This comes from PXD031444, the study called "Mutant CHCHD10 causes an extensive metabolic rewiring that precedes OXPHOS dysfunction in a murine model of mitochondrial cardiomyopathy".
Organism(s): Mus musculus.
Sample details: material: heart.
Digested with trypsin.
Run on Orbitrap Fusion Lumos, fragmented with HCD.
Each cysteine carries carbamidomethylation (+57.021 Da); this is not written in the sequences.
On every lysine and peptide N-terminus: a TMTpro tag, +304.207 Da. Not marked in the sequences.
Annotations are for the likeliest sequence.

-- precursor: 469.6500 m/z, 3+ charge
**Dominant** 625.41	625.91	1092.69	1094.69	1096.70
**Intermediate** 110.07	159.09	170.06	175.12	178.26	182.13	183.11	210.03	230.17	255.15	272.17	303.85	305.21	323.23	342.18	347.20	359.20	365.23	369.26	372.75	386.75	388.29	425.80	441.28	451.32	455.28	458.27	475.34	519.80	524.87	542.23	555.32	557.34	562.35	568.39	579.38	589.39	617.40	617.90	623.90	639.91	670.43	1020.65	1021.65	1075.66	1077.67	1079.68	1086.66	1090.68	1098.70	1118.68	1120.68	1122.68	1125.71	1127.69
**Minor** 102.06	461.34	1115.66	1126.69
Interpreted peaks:
175.12  y1 +R
272.17  y2 +P
359.20  y3 +S
458.27  y4 +V
557.34  y5 +V
670.43  y6 +L
369.26  b1 2+ +K
425.80  b2 2+ +L
475.34  b3 2+ +V
524.87  b4 2+ +V
568.39  b5 2+ +S
255.15  y2-NH3
342.18  y3-NH3
305.21  tag ion
Potential peptides:
  KLVVSPR - strong
Theoretical neutral mass: 1405.9266 Da | Mass error: +1.1 ppm | Intensity explained: 16% | Bonds covered: 6 of 6 | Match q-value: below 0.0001 | Precursor neutral mass: 1405.928 Da